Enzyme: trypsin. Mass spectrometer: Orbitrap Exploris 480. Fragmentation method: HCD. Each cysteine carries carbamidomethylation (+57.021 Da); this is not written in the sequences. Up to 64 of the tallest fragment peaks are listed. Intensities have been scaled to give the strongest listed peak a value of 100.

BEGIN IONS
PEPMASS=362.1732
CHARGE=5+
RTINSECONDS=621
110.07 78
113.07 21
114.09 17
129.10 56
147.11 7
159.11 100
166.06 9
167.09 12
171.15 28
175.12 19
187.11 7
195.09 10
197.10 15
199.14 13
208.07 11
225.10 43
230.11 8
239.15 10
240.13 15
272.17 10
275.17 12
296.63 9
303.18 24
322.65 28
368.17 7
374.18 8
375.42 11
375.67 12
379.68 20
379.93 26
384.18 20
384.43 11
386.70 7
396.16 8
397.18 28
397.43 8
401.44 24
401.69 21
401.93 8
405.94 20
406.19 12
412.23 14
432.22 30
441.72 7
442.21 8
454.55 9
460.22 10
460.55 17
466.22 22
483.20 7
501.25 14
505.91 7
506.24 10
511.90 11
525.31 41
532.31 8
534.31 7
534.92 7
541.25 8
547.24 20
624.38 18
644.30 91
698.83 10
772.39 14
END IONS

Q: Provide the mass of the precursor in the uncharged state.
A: Applying (m/z − 1.00728) × 5 yields 1805.830 Da.

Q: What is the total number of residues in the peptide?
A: 16 amino acid residues.

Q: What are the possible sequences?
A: SVSHGSNHTQKPDEQR
Conf.: very high, 99%

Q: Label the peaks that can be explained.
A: 159.11 a2, 644.30 y5, 110.07 imm H, 225.10 internal SH, 432.22 y3, 322.65 y5++, 303.18 y2, 466.22 y12+++, 547.24 y4, 175.12 y1, 197.10 internal SH-CO, 501.25 y8++, 772.39 y6, 167.09 internal HG-CO, 511.90 y13+++, 698.83 y12++, 195.09 internal HG, 230.11 internal TQ, 442.21 y7-NH3++, 386.70 y6++, 187.11 b2, 441.72 y7-H2O++

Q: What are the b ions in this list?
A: b2.

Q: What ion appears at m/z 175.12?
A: The identity of the m/z 175.12 peak is y1: the last residue (R), charge 1+.

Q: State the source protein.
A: Protein PRRC2C (PRRC2C, Q9Y520), residues 924 to 939.